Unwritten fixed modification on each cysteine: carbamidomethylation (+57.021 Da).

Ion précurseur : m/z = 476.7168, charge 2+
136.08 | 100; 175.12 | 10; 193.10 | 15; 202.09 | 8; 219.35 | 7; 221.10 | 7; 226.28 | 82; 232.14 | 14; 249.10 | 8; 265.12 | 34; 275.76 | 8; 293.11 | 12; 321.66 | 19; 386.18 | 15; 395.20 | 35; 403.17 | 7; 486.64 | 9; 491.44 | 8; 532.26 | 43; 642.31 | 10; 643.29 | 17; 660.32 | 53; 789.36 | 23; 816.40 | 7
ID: YEQHYGR, probability 99%
Elemental formula: C42H57N13O13 | Precursor error: -0.9 ppm | Matched intensity: 65% | Bonds covered: 6 of 6 | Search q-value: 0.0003 | Protein: Mur ligase central domain-containing protein (CHLRE_12g519900v5, A0A2K3D404) | Position in protein: 368-374 | Measured neutral mass: 951.419 Da | Stretches of unproven order: none
Fragment ions: 136.08 immonium Y; 660.32 y5; 532.26 y4; 395.20 y3; 265.12 a2; 789.36 y6; 643.29 y5-NH3; 386.18 y6-H2O²⁺; 232.14 y2; 293.11 b2; 175.12 y1

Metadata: Species in the dataset: Synechocystis sp. PCC 6803 and Chlamydomonas reinhardtii. Digitonin lysis, anti-VIPP1 (Protein A Dynabeads) or anti-FLAG M2 immunoprecipitation, SDS-PAGE, in-gel reduction, alkylation and trypsin digestion; nano-LC C18 with Orbitrap Exploris 480 FAIMS DDA or Orbitrap Astral DIA. Enzymatic digestion was performed using trypsin. Note that fragmentation was by HCD.